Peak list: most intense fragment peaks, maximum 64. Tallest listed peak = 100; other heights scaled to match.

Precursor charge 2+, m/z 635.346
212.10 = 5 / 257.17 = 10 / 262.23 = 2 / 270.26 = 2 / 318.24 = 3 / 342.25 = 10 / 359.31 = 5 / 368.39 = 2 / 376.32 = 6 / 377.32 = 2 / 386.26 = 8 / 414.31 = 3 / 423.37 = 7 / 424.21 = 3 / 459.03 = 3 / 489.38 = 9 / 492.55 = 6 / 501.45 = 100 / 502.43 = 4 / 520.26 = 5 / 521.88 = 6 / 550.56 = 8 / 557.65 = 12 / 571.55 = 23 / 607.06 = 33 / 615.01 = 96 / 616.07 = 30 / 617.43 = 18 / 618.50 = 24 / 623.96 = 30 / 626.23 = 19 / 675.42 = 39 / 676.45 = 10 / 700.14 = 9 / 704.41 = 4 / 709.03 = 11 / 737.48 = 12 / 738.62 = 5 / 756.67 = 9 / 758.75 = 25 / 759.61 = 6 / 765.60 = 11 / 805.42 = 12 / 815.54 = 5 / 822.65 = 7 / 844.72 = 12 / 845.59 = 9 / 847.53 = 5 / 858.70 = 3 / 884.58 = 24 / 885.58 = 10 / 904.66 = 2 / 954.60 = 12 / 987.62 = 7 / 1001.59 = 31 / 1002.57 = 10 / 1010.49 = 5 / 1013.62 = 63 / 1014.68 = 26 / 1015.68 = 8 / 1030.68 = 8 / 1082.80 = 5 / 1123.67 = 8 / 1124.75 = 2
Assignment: (+57.02)-AKEFTNVYIK
Confidence: likely
Alternatives: AK(+57.02)EFTNVYIK (long shot)
Neutral mass: 1268.677 Da
Identified fragments for the leading candidate:
257.17 b2
368.39 b3-H2O
386.26 b3
423.37 y3
424.21 y3 13C
571.55 y9 2+
617.43 b5-NH3
626.23 p-H2O 2+
737.48 y6
738.62 y6 13C
847.53 b7
884.58 y7
885.58 y7 13C
1010.49 b8
1013.62 y8
1014.68 y8 13C
1123.67 b9

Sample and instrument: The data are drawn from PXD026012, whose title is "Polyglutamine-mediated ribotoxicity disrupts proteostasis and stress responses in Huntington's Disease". The study covers Homo sapiens and Mus musculus. The sample was digested using trypsin. The fragment scans are low resolution (about ±0.5 m/z).